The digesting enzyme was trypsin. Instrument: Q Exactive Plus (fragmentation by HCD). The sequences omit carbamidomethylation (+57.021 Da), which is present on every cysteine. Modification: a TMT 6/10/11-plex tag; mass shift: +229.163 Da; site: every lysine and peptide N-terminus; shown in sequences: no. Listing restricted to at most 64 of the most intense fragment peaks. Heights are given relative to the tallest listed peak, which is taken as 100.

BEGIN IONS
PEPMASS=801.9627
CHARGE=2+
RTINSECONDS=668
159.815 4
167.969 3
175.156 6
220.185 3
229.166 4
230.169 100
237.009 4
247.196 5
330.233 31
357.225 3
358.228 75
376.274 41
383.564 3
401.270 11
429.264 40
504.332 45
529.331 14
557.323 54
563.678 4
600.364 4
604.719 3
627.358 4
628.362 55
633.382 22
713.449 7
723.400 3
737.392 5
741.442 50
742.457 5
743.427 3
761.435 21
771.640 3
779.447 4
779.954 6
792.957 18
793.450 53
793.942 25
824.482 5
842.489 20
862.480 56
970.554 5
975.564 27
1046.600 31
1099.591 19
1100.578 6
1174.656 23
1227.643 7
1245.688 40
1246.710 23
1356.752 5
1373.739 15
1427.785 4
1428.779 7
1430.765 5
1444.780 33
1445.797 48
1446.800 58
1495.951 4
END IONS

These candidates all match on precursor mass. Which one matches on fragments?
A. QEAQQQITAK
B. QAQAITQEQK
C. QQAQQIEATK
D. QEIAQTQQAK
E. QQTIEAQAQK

Final answer: B, QAQAITQEQK.

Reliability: near certain, 99%
Assignments: whole tag 230.169 | b1 358.228 | y5 862.480 | b4 628.362 | b3 557.323 | precursor-NH3++ 793.450 | b5 741.442 | y2 504.332 | y1 376.274 | y9 1245.688 | b2 429.264 | y7 1046.600 | a1 330.233 | y6 975.564 | y8 1174.656 | y3 633.382 | y4 761.435 | b6 842.489 | b8 1099.591 | precursor-H2O++ 792.957 | a3 529.331 | a2 401.270 | a5 713.449 | b9 1227.643 | b7 970.554 | b6-H2O 824.482 | a4 600.364 | y4-H2O 743.427